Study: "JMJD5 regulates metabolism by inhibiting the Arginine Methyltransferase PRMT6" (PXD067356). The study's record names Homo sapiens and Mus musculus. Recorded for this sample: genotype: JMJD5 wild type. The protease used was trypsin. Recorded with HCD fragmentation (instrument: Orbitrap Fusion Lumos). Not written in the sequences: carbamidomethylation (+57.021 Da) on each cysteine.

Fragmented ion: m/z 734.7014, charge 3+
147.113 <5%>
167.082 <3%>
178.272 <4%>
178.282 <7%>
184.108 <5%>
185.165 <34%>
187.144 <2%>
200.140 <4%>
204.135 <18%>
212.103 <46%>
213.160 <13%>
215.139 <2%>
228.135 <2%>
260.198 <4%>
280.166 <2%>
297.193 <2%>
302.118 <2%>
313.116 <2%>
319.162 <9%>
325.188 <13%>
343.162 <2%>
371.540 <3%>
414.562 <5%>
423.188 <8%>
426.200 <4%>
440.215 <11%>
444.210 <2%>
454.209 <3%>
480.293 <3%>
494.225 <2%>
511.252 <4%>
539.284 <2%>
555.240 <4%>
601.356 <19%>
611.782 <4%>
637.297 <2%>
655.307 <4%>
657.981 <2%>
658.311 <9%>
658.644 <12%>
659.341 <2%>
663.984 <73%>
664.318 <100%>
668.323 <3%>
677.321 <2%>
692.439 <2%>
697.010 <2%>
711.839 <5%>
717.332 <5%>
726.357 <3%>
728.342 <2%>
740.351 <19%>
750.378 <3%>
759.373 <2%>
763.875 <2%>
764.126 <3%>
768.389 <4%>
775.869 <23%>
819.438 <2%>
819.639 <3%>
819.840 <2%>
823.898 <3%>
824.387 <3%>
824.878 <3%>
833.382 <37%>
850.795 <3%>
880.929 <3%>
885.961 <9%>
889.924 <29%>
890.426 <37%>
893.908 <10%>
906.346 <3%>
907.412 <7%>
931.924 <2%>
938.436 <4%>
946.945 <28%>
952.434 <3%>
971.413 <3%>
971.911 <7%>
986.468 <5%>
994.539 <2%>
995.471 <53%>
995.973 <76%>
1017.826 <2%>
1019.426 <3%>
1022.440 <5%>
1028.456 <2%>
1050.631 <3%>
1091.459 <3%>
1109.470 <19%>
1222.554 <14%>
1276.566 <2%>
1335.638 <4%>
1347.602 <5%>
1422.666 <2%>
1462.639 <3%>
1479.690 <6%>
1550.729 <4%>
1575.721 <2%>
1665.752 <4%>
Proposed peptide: IVPNIDAGSIISDTERSDDGK, almost certain
Calculated mass: 2201.0812 Da
Precursor mass error: +0.5 ppm
Share of listed intensity explained: 71%
Protein match: Neurobeachin (NBEA, Q8NFP9)
What each peak is: y1 147.113, y2 204.135, y3 319.162, y6 677.321, y8 907.412, y8++ 454.209, y9 1022.440, y10 1109.470, y10++ 555.240, y11 1222.554, y11++ 611.782, y12 1335.638, y12++ 668.323, y13 1422.666, y13++ 711.839, y14 1479.690, y14++ 740.351, y15 1550.729, y15++ 775.869, y16 1665.752, y16++ 833.382, y17++ 889.924, y18++ 946.945, y19++ 995.471, y19+++ 663.984, y20+++ 697.010, b2 213.160, y10-H2O 1091.459, y18-NH3++ 938.436, y19-H2O++ 986.468, a2 185.165, int PNI 325.188, int NID 343.162, int PNID 440.215, int PNIDA 511.252, y19+++ 13C 664.318, y17++ 13C 890.426, y19++ 13C 995.973